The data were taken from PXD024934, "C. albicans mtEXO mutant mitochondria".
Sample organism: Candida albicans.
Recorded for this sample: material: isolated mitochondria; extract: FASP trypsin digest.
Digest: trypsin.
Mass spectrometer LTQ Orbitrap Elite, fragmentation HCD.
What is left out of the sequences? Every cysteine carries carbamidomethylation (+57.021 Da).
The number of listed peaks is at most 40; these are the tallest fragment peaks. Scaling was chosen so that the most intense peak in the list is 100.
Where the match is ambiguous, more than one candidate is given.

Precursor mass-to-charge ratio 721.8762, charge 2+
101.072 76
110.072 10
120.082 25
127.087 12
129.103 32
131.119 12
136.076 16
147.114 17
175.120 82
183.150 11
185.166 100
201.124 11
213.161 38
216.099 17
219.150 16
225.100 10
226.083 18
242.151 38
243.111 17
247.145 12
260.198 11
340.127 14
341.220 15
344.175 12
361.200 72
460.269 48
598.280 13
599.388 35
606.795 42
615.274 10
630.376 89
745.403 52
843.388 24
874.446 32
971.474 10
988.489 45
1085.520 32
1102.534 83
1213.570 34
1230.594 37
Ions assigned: 101.072 [imm Q]; 175.120 [y1]; 185.166 [a2]; 213.161 [b2]; 242.151 [int(LQ)]; 243.111 [int(QN)]; 341.220 [b3]; 344.175 [y2-NH3]; 361.200 [y2]; 460.269 [y3]; 606.795 [y10-H2O^2]; 630.376 [y5]; 745.403 [y6]; 874.446 [y7]; 988.489 [y8]; 1102.534 [y9]; 1213.570 [y10-NH3]; 1230.594 [y10]
Top candidate: VLQNNEDGLVWR
Confidence in the match: confident, 99%
Molecular formula: C63H99N19O20; Monoisotopic mass: 1441.7314 Da; Intensity explained: 71%; Bonds covered: 9 of 11; Protein match: SRPBCC domain-containing protein (CAALFM_C403370CA, A0A1D8PLT3); Protein's organism: Candida albicans; Observed mass: 1441.738 Da; Order not fixed by the main ion series: V1-L2, G8-L9